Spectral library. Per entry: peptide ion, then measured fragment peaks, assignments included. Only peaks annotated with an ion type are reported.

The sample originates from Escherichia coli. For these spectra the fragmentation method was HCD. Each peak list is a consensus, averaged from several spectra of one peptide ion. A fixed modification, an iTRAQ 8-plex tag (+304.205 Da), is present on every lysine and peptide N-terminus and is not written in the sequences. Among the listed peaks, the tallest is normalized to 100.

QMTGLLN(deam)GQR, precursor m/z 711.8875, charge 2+
158.09 <6> (y1-NH3)
175.12 <34> (y1)
186.09 <7> (GQ internal)
305.21 <12> (intact tag)
343.17 <5> (y3-NH3)
360.20 <100> (y3)
405.27 <6> (a1)
433.27 <35> (b1)
457.22 <6> (y4-H2O)
458.20 <8> (y4-NH3)
475.23 <29> (y4)
564.31 <6> (b2)
703.38 <6> (precursor-NH3++)
704.37 <4> (b4-H2O)
722.38 <8> (b4)
758.42 <9> (y7)
835.46 <9> (b5)
859.47 <8> (y8)
948.56 <6> (b6)
990.51 <11> (y9)
1063.58 <8> (b7)
How sure: confident, 99%

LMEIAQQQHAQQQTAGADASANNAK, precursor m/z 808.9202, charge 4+
101.07 <35> (immonium Q)
110.07 <42> (immonium H)
200.10 <13> (AGA internal)
244.09 <16> (GAD internal)
305.21 <41> (intact tag)
315.13 <13> (AGAD internal)
418.30 <40> (b1)
451.32 <100> (y1)
522.36 <47> (y2)
549.34 <14> (b2)
636.40 <25> (y3)
647.34 <15> (y11++)
678.38 <50> (b3)
692.37 <15> (b9++)
727.89 <16> (b10++)
750.44 <34> (y4)
791.46 <27> (b4)
791.92 <39> (b11++)
804.46 <12> (y5-NH3)
821.48 <17> (y5)
855.95 <34> (b12++)
862.50 <18> (b5)
908.51 <18> (y6)
919.98 <24> (b13++)
990.55 <13> (b6)
1034.53 <18> (b16++)
1246.68 <14> (b8)
How sure: confident, 99%